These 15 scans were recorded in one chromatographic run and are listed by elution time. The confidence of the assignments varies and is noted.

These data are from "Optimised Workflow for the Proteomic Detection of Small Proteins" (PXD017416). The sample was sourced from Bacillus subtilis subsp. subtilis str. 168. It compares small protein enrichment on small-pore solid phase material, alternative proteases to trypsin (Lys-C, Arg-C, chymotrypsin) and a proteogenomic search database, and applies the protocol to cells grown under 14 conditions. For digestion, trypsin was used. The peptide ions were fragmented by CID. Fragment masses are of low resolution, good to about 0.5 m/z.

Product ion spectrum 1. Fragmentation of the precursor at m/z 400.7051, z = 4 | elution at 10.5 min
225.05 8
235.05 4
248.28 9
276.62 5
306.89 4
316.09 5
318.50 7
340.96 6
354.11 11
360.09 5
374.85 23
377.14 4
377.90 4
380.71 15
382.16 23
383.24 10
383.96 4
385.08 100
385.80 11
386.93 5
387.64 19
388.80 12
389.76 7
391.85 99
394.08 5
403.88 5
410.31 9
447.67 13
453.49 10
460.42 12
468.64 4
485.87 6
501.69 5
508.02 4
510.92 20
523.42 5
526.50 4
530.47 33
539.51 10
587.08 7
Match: SHANIGTIGH(+57.02)VDHGK
Reliability: 25%
Next best: SHANIGTIGHVDH(+57.02)GK, 25%; SHANIGTIGHVD(+57.02)HGK, 20%; something else, 30%
Localization is not certain.
Marked peaks under the best match:
225.05 → b2
382.16 → a4 or b11³⁺
403.88 → y7²⁺
410.31 → b4
460.42 → y8²⁺
510.92 → y9²⁺
530.47 → y10-H2O²⁺
539.51 → y10²⁺

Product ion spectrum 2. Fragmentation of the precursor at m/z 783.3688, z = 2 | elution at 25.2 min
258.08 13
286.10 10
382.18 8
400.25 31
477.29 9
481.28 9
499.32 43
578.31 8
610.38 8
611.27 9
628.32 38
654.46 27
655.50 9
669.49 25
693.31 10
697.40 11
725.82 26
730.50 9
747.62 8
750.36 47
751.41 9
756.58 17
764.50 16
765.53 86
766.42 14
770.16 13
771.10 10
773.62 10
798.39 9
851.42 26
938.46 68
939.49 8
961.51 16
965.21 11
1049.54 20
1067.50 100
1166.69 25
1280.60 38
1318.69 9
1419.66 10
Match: (+57.02)-DLNVESTGDTSAATK
Reliability: 40%
Next best: D(+57.02)LNVESTGDTSAATK, 15%; something else, 45%
Localization is not certain.
Marked peaks under the best match:
258.08 → a2
286.10 → b2
382.18 → b3-H2O
400.25 → b3
477.29 → y5
481.28 → b4-H2O
499.32 → b4
578.31 → y6
610.38 → b5-H2O
611.27 → b5-NH3
628.32 → b5
693.31 → y7
697.40 → b6-H2O or y14²⁺
750.36 → y8
751.41 → y8 13C
798.39 → b7-H2O
851.42 → y9
938.46 → y10
939.49 → y10 13C
1049.54 → y11-H2O
1067.50 → y11
1166.69 → y12
1280.60 → y13
1318.69 → b13
1419.66 → b14

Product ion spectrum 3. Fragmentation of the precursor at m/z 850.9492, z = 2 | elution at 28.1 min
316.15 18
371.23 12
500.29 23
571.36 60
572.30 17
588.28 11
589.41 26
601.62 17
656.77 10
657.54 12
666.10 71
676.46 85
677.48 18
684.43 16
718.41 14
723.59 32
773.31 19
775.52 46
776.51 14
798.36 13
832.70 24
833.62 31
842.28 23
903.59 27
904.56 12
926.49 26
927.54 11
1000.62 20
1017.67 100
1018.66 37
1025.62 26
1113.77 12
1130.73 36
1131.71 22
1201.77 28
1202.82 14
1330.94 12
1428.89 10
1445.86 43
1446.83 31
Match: (+57.02)-VVDEAINQVSSQRAK
Reliability: 90%
Mods: carbamidomethylation on the N-terminus | Theoretical neutral mass: 1699.8853 Da | Error: -0.9 ppm | Matched intensity: 88% | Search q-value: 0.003 | Protein: Flagellin (hag, P02968) | Stretches of unproven order: S11-K15
Marked peaks:
371.23 → b3
500.29 → b4
571.36 → b5
572.30 → b5 13C
589.41 → y5
601.62 → y11²⁺
666.10 → y12²⁺
676.46 → y6
677.48 → y6 13C
684.43 → b6
723.59 → y13²⁺
773.31 → y14²⁺
775.52 → y7
776.51 → y7 13C
798.36 → b7
842.28 → p-H2O²⁺
903.59 → y8
904.56 → y8 13C
926.49 → b8
927.54 → b8 13C
1000.62 → y9-NH3
1017.67 → y9
1018.66 → y9 13C
1025.62 → b9
1113.77 → y10-NH3
1130.73 → y10
1131.71 → y10 13C
1201.77 → y11
1202.82 → y11 13C
1330.94 → y12
1445.86 → y13
1446.83 → y13 13C

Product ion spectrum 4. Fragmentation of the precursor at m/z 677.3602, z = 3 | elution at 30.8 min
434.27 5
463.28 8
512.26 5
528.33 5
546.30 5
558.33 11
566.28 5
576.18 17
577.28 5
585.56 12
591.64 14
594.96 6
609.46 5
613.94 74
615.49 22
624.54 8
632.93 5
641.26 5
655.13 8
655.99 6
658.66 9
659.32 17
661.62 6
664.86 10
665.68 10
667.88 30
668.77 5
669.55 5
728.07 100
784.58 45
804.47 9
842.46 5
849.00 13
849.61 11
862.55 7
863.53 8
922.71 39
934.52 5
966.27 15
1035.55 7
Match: VSFEIVEGNRGPQASNVVK
Reliability: 99%
Mods: none | Theoretical neutral mass: 2029.0593 Da | Error: -0.2 ppm | Matched intensity: 62% | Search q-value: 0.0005 | Protein: Cold shock protein CspD (cspD, P51777) | Stretches of unproven order: V6-E7, N9-G11, P12-A14, S15-K19
Marked peaks:
463.28 → b4
546.30 → y5
558.33 → b5-H2O
585.56 → y11²⁺
594.96 → b11²⁺
613.94 → y12²⁺
615.49 → y17³⁺
728.07 → y14²⁺
784.58 → y15²⁺
804.47 → b7
842.46 → y8
849.00 → y16²⁺
922.71 → y17²⁺
966.27 → y18²⁺

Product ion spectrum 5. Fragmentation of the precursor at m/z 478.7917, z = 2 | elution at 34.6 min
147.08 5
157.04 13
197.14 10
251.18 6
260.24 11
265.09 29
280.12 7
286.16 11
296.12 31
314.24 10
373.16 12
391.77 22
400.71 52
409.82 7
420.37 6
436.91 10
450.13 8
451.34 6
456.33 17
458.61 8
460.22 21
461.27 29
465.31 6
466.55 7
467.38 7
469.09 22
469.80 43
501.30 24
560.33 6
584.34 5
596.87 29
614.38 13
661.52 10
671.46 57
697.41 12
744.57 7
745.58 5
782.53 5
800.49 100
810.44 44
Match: GVEGLQILK
Reliability: 99%
Mods: none | Theoretical neutral mass: 955.5702 Da | Error: -1.4 ppm | Matched intensity: 61% | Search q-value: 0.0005 | Protein: Protein AroA(G) (aroA, P39912) | Stretches of unproven order: G1-V2
Marked peaks:
147.08 → y1
157.04 → b2
251.18 → y4²⁺
260.24 → y2
286.16 → b3
373.16 → y3
391.77 → y7-H2O²⁺
400.71 → y7²⁺
456.33 → b5
469.80 → p-H2O²⁺
501.30 → y4
584.34 → b6
614.38 → y5
671.46 → y6
697.41 → b7
800.49 → y7
810.44 → b8

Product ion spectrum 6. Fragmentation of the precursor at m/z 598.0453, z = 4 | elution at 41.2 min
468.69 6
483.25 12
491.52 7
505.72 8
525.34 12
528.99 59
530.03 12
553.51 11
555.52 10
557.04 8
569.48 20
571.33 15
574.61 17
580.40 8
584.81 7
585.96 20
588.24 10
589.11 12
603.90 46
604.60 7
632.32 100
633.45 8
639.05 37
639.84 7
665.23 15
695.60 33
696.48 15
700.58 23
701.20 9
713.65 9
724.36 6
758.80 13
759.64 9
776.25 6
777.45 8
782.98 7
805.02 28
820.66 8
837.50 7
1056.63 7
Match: LFRFANSYLEVMNERENQ(+0.98)K
Reliability: 30%
Next best: LFRFANSYLEVMN(+0.98)ERENQK, 25%; LFRFANSYLEVMNEREN(+0.98)QK, 20%; something else, 25%
Localization is not certain.
Marked peaks under the best match:
525.34 → y8²⁺
557.04 → b9²⁺
574.61 → y9²⁺
585.96 → y14³⁺
639.05 → y10²⁺
695.60 → y11²⁺
777.45 → y12²⁺

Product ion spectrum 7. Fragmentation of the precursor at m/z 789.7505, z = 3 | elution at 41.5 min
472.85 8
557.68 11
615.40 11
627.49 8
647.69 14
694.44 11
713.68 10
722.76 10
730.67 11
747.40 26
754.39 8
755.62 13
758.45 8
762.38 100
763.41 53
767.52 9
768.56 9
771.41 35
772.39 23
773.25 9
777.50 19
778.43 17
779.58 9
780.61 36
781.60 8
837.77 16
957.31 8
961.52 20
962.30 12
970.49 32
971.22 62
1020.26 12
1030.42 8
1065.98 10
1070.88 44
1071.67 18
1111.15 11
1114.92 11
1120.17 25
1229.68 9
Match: KVTVPFHVTEN(+0.98)GIHIESIMSK
Reliability: 98%
Mods: deamidation on N11 | Theoretical neutral mass: 2366.2304 Da | Error: -0.3 ppm | Matched intensity: 30% | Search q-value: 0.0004 | Protein: DNA-entry nuclease inhibitor (nin, P12669) | Stretches of unproven order: P5-V8, T9-E10, G12-I13, H14-I15, E16-K21
Marked peaks:
472.85 → y8²⁺
557.68 → y10²⁺
615.40 → y11²⁺
627.49 → b11²⁺
694.44 → y6
730.67 → y13²⁺
747.40 → y20³⁺
837.77 → b15²⁺
970.49 → y17²⁺
1020.26 → y18²⁺
1070.88 → y19²⁺
1111.15 → b20²⁺ or y20-H2O²⁺
1120.17 → y20²⁺
1229.68 → y11

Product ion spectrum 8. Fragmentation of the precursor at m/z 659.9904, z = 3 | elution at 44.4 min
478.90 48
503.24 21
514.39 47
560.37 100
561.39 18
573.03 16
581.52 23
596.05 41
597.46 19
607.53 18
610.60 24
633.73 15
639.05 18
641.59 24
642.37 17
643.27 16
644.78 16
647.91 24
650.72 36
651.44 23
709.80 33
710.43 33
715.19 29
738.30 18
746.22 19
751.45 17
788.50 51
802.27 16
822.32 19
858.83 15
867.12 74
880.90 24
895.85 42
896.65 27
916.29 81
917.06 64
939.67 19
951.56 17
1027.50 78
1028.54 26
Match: (+26.02)-ELRGVEMDAYEVGQEVK
Reliability: 80%
Next best: something else, 20%
Marked peaks:
478.90 → b8²⁺
503.24 → y4
514.39 → b9²⁺
560.37 → y5
561.39 → y5 13C
581.52 → b5
596.05 → b10²⁺
651.44 → b11-H2O²⁺
709.80 → b12²⁺
710.43 → b6
738.30 → b13²⁺
788.50 → y7
802.27 → b14²⁺
867.12 → b15²⁺
916.29 → b16²⁺
951.56 → y8
1027.50 → b9
1028.54 → b9 13C

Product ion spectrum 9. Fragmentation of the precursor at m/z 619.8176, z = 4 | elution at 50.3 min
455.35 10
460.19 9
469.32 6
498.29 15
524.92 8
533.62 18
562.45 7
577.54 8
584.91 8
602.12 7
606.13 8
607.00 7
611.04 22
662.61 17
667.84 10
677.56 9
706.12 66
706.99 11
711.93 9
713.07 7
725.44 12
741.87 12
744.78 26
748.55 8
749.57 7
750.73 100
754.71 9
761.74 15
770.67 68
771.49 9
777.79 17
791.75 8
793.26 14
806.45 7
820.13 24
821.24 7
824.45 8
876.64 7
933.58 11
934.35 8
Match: no confident match

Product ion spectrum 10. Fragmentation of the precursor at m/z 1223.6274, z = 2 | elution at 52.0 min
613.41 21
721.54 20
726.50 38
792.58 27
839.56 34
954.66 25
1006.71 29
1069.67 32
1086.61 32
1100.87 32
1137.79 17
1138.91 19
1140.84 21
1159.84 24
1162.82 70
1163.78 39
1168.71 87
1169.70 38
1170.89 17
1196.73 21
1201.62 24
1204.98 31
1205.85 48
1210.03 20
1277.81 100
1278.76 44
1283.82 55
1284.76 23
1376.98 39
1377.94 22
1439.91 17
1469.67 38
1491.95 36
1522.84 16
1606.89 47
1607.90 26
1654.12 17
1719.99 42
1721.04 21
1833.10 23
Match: HIYAQIIDDVN(+0.98)GVTLASASTLDK picked at isotope +1
Reliability: 90%
Mods: deamidation on N11 | Theoretical neutral mass: 2444.2435 Da | Matched intensity: 76% | Protein: Large ribosomal subunit protein uL18 (rplR, P46899) | Stretches of unproven order: H1-Q5, G12-V13, T14-L15, S17-K23
Marked peaks:
613.41 → b5
721.54 → y7
726.50 → b6
792.58 → y8
839.56 → b7
954.66 → b8
1006.71 → y10
1069.67 → b9
1140.84 → a10
1162.82 → y12
1163.78 → y12 13C
1168.71 → b10
1169.70 → b10 13C
1277.81 → y13
1278.76 → y13 13C
1283.82 → b11
1284.76 → b11 13C
1376.98 → y14
1377.94 → y14 13C
1439.91 → b13
1491.95 → y15
1522.84 → b14-H2O
1606.89 → y16
1607.90 → y16 13C
1654.12 → b15
1719.99 → y17
1721.04 → y17 13C
1833.10 → y18

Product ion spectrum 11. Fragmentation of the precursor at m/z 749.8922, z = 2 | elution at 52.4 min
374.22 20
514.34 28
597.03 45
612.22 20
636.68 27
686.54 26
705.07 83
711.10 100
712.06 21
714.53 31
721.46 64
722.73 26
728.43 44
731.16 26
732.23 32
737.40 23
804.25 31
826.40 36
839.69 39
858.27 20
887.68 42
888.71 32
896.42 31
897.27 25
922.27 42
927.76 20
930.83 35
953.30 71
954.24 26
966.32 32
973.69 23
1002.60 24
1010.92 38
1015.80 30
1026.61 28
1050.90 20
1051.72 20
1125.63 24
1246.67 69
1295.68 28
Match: (+26.02)-IIEDDGGSNVVGLGK
Reliability: 75%
Next best: something else, 25%
Marked peaks:
374.22 → y4
612.22 → b5
686.54 → y7
887.68 → y10
1002.60 → y11
1026.61 → b10
1125.63 → b11
1246.67 → y13
1295.68 → b13

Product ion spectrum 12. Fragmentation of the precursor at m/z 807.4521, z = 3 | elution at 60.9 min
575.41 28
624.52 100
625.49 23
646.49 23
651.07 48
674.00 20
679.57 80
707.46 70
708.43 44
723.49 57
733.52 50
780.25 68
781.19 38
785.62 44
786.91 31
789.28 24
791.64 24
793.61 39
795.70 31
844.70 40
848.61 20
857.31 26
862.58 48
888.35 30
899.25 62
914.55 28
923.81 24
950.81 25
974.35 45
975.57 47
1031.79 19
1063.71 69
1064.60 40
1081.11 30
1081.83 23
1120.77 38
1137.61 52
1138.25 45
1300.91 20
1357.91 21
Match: (+57.02)-RIALLPGDGIGPEVLESATDVLK
Reliability: 50%
Next best: something else, 50%
Marked peaks:
575.41 → y5
624.52 → b5
625.49 → b5 13C
646.49 → y6
651.07 → y12²⁺
674.00 → b13²⁺
679.57 → y13²⁺
723.49 → b14²⁺
733.52 → y7
780.25 → b15²⁺
844.70 → b16²⁺
862.58 → y8
888.35 → b17²⁺
899.25 → y18²⁺
914.55 → b18-H2O²⁺
923.81 → b18²⁺
974.35 → b19²⁺
975.57 → y9
1031.79 → b20²⁺
1063.71 → b10
1064.60 → b10 13C
1081.11 → b21²⁺
1120.77 → b11
1137.61 → b22²⁺
1300.91 → y12
1357.91 → y13

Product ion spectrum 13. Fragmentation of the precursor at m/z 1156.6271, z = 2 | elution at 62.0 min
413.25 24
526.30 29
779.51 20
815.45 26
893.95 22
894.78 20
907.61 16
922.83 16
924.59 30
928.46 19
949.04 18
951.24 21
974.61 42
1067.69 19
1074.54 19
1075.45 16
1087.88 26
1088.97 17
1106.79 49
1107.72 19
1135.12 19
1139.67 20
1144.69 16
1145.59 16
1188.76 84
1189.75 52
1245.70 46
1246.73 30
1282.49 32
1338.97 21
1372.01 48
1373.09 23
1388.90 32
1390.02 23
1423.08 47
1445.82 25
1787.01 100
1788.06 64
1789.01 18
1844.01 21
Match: (+57.02)-LLEIPSDVTVTLNDNNTVAVK
Reliability: 30%
Next best: LLE(+57.02)IPSDVTVTLNDNNTVAVK, 5%; something else, 65%
Localization is not certain.
Marked peaks under the best match:
413.25 → b3
526.30 → b4
893.95 → y17²⁺
907.61 → b8-NH3
924.59 → b8
974.61 → y9
1087.88 → y10
1088.97 → y10 13C
1106.79 → b10-H2O
1107.72 → b10-H2O 13C
1188.76 → y11
1189.75 → y11 13C
1338.97 → b12
1388.90 → y13
1390.02 → y13 13C
1787.01 → y17
1788.06 → y17 13C

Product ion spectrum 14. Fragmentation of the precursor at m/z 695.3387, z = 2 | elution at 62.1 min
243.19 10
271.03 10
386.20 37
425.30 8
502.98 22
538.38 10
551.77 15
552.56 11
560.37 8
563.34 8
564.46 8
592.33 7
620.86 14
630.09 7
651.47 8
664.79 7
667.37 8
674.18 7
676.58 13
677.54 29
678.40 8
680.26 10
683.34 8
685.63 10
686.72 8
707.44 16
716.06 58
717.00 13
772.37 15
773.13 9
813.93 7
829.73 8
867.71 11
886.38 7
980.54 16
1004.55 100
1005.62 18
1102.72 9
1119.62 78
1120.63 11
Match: (+26.02)-MLDPSIDSLMNK
Reliability: 30%
Next best: something else, 70%
Marked peaks:
243.19 → a2 or y2-H2O
271.03 → b2
386.20 → b3
502.98 → y9²⁺
560.37 → y10²⁺
592.33 → y5
683.34 → b6
707.44 → y6
980.54 → b9-H2O
1004.55 → y9
1005.62 → y9 13C
1119.62 → y10
1120.63 → y10 13C

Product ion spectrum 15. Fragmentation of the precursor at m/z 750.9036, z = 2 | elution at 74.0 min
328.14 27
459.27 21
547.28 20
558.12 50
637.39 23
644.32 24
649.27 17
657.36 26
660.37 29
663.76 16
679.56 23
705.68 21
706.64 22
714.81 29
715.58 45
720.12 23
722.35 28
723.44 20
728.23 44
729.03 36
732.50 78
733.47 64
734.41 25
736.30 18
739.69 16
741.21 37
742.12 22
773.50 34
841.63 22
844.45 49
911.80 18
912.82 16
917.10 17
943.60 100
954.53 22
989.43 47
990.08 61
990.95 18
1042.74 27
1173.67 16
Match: (+26.02)-TAEMVVAIIEEAAK
Reliability: 90%
Mods: an acetaldehyde adduct on the N-terminus | Theoretical neutral mass: 1499.7905 Da | Error: +1.4 ppm | Matched intensity: 34% | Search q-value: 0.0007 | Protein: Uncharacterized protein YqjE (yqjE, P54542) | Stretches of unproven order: T1-E3, E10-K14
Marked peaks:
328.14 → b3
459.27 → b4
547.28 → y5
558.12 → b5
657.36 → b6
660.37 → y6
773.50 → y7
844.45 → y8
943.60 → y9
954.53 → b9
1042.74 → y10
1173.67 → y11